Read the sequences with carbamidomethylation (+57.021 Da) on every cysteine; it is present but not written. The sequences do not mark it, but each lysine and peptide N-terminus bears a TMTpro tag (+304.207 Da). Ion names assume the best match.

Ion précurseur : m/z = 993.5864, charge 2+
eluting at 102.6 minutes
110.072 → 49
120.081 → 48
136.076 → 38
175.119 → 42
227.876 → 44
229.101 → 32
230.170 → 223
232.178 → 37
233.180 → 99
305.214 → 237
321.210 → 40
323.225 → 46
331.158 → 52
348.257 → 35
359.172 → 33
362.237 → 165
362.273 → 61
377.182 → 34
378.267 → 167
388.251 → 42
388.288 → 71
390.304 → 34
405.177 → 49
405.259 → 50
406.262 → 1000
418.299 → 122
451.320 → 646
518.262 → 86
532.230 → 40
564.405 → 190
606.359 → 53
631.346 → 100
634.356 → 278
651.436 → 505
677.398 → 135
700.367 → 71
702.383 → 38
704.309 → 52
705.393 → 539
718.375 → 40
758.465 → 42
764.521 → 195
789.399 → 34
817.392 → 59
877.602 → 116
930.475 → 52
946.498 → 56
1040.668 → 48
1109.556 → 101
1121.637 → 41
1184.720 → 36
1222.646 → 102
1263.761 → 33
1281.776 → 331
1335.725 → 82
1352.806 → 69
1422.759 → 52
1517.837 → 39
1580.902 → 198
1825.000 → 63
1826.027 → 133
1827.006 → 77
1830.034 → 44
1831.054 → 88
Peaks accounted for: 451.320 = y1; 564.405 = y2; 651.436 = y3; 764.521 = y4; 877.602 = y5; 1040.668 = y6; 1184.720 = y8; 1281.776 = y9; 1352.806 = y10; 1580.902 = y12; 406.262 = b1; 634.356 = b3; 705.393 = b4; 946.498 = b7; 1109.556 = b8; 1222.646 = b9; 1335.725 = b10; 1422.759 = b11; 1263.761 = y9-H2O; 1517.837 = b12-H2O; 378.267 = a1; 606.359 = a3; 677.398 = a4; 229.101 = int. PM; 405.177 = int. PGSY; 518.262 = int. PGSYL; 631.346 = int. PGSYLI; 136.076 = imm(Y); 305.214 = tag ion
Assignment: TPMAPGSYLISIK
Confidence: 99%
Modified residues: only the fixed ones
Formula: C79[13C]14H154N16[15N]4O24S
Theoretical neutral mass: 1985.1517 Da
Error: +3.3 ppm
Bond coverage: 10 of 12
Measured neutral mass: 1985.158 Da
Cleavage: one end was not made by the enzyme

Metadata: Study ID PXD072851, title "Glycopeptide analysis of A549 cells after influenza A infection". Sample details: organism: Homo sapiens; influenza A virus; strain: A549; material: cells; fraction: F14. The enzyme used for digestion was trypsin. Which fragmentation method? HCD.